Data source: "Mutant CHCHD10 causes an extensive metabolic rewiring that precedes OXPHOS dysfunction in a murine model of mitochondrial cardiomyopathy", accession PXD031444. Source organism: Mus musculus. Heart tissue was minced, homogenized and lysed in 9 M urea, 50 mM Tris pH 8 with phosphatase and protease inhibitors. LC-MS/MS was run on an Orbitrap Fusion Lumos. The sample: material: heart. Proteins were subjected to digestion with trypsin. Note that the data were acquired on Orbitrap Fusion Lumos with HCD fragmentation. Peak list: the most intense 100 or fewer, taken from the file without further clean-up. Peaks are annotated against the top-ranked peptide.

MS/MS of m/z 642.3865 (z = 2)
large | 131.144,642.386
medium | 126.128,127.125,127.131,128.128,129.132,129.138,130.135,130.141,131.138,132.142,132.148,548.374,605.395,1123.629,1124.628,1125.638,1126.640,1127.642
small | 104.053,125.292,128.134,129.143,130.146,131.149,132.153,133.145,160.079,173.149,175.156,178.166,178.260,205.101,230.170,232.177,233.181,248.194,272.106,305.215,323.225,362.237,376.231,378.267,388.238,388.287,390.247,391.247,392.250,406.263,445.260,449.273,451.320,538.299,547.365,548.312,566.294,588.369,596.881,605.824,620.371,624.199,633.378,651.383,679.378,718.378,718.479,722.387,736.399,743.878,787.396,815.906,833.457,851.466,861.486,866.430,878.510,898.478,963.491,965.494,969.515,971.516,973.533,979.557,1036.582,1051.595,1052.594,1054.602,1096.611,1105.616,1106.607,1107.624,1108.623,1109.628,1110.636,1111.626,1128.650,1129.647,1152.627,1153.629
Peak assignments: 104.053 -> imm(M); 126.128 -> tag reporter; 127.125 -> tag reporter; 127.131 -> tag reporter; 128.128 -> tag reporter; 128.134 -> tag reporter; 129.132 -> tag reporter; 129.138 -> tag reporter; 129.143 -> tag reporter; 130.135 -> tag reporter; 130.141 -> tag reporter; 130.146 -> tag reporter; 131.138 -> tag reporter; 131.144 -> tag reporter; 131.149 -> tag reporter; 132.142 -> tag reporter; 132.148 -> tag reporter; 132.153 -> tag reporter; 133.145 -> tag reporter; 305.215 -> intact tag; 451.320 -> y1; 548.374 -> y2; 588.369 -> y3-NH3; 605.395 -> y3; 633.378 -> precursor-H2O 2+; 642.386 -> precursor 2+; 651.383 -> a4; 679.378 -> b4; 736.399 -> b5; 833.457 -> b6
Suggested sequence: (+304.21)-VMGSGPK(+304.21)
Certainty: 70%